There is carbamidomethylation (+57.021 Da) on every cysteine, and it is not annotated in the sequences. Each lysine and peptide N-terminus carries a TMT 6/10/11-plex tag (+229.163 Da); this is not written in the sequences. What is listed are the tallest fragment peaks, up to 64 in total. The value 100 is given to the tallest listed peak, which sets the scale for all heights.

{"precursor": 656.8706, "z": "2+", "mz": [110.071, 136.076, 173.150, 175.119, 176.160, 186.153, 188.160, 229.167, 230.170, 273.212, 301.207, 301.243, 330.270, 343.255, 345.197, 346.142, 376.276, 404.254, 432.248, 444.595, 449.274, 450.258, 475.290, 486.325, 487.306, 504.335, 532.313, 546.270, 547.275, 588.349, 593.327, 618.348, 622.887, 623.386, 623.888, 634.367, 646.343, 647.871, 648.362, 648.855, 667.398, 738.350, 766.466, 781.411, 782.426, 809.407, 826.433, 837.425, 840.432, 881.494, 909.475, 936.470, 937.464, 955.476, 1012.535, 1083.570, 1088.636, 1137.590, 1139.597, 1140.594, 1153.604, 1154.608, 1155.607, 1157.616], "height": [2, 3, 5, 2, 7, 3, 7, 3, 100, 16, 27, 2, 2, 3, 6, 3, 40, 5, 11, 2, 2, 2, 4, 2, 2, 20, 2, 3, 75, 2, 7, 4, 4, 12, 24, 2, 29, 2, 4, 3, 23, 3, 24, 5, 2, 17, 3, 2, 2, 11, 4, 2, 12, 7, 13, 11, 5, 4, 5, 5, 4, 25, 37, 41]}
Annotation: y1 +K 376.276; y2 +Q 504.335; y3 +Y 667.398; y4 +V 766.466; y5 +D 881.494; y6 +M 1012.535; b1 +A 301.207; b2 +M 432.248; b3 +D 547.275; b4 +V 646.343; b5 +Y 809.407; b6 +Q 937.464; y2-H2O 486.325; y2-NH3 487.306; a1 273.212; a2 404.254; a4 618.348; a5 781.411; a6 909.475; precursor-H2O^2 647.871; precursor-NH3^2 648.362; internal MDV 346.142; imm Y 136.076; whole tag 230.170
Sequences that fit:
1. AMDVYQK 0.99
Modified residues: only the fixed ones | Elemental formula: C53[13C]8H99N11[15N]2O16S | Calculated monoisotopic mass: 1311.7263 Da | Mass error: +0.3 ppm | Explained intensity: 63% | Bonds covered: 6 of 6 | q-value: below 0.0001 | Protein's organism: Rattus norvegicus | Order not fixed by the main ion series: none

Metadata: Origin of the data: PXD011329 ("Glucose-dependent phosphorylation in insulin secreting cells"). Taxon: Rattus norvegicus. Proteins were proteolysed with trypsin. The data come from LTQ Orbitrap Elite.